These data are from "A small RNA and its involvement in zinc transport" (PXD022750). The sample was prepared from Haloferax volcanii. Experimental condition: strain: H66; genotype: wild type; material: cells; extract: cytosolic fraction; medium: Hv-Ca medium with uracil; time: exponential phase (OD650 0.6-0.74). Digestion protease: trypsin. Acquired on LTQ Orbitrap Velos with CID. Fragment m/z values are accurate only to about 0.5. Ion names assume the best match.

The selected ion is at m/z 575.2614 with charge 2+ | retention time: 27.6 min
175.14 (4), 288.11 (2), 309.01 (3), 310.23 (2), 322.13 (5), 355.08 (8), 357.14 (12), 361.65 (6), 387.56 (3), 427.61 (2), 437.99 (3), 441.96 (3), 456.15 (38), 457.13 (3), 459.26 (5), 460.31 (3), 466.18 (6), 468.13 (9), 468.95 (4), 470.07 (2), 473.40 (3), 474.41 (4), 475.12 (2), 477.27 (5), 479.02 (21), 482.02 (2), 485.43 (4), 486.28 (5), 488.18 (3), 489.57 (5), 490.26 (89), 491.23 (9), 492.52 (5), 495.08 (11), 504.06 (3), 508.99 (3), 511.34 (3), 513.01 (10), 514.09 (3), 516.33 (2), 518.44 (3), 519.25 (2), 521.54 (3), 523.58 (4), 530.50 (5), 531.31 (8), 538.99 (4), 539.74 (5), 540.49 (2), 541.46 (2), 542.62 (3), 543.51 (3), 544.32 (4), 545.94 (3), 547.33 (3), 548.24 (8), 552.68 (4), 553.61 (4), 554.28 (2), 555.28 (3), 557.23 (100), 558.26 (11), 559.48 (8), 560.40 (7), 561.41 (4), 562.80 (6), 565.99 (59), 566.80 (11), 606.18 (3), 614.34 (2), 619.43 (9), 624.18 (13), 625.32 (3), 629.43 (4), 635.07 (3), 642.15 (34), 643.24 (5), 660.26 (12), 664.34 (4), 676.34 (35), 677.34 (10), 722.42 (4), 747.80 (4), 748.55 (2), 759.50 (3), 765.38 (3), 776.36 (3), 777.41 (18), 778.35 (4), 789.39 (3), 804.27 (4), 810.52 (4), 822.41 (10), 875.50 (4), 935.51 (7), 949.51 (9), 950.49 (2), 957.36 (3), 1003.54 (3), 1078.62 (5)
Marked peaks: y1 = 175.14, y2 = 322.13, y4 = 490.26, y5 = 619.43, y6 = 676.34, y7 = 777.41, y9 = 949.51, b6 = 531.31, b7 = 660.26, b4-H2O = 355.08, b5-H2O = 456.15, parent-H2O^2 = 565.99, b5-H2O+i = 457.13, y4+i = 491.23, y6+i = 677.34, y7+i = 778.35, y9+i = 950.49
Peptide call: EAGDTGEPAFR
Reliability: 0.99
Chemical formula: C48H72N14O19 | Mass error: -1.4 ppm | Backbone bonds with an ion: 7 of 10 | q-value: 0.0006 | Organism: Haloferax volcanii